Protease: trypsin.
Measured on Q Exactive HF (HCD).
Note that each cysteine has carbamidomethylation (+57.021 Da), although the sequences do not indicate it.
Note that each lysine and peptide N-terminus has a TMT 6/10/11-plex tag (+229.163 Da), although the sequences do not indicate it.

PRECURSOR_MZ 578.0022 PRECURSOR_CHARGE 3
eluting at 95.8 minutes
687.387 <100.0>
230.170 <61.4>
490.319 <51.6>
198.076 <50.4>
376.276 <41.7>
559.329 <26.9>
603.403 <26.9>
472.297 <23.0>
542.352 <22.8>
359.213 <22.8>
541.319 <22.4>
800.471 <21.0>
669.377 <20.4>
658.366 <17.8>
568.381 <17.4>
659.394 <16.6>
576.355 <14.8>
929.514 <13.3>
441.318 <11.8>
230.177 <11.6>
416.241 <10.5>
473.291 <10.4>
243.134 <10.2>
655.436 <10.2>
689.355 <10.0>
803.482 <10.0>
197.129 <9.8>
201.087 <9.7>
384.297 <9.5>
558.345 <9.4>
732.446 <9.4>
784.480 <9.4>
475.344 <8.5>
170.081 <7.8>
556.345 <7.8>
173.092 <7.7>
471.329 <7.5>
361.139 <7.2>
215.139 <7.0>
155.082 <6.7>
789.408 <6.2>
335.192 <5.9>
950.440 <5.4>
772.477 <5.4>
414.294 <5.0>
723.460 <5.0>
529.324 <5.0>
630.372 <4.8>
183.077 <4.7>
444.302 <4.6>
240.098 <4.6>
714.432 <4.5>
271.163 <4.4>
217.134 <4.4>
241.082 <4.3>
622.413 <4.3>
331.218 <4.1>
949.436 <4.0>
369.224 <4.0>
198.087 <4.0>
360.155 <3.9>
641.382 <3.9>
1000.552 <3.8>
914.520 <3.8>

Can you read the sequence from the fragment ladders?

From precursor m/z 578.0022 and charge 3+, the neutral mass comes to 1730.985 Da.

Start at 19.018 (water plus a proton) and follow the y series from the C-terminus:
y1 376.276: +357.258 = K(+229.16)
y2 490.319: +114.043 = N
y3 603.403: +113.084 = L/I
y4 732.446: +129.043 = E
y5 803.482: +71.036 = A
How far from the last y ion to MH+? 928.51 = a gap of unknown composition

Series: b; read from: N-terminus; start: a proton (1.007):
b1 359.213: +358.206 = E with the terminal +229.16
b2 472.297: +113.084 = L/I
b3 559.329: +87.032 = S
b4 687.387: +128.058 = Q
b5 800.471: +113.084 = L/I
b6 929.514: +129.043 = E
b7 1000.552: +71.038 = A

The sequence assigned to this spectrum is ELSQIEAELNK, and its computed mass is 1730.982 Da. The masses do not tell L from I, so that choice is not read from the ladders.

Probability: 99%
Annotated peaks: 173.092 (internal EA-CO); 183.077 (internal EA-H2O); 201.087 (internal EA); 215.139 (internal IE-CO); 230.170 (whole tag); 243.134 (internal IE); 331.218 (a1); 359.213 (b1); 376.276 (y1); 444.302 (a2); 472.297 (b2); 473.291 (y2-NH3); 490.319 (y2); 541.319 (b3-H2O); 559.329 (b3); 603.403 (y3); 659.394 (a4); 669.377 (b4-H2O); 687.387 (b4); 714.432 (y4-H2O); 732.446 (y4); 772.477 (a5); 800.471 (b5); 803.482 (y5); 914.520 (y6-H2O); 929.514 (b6); 1000.552 (b7)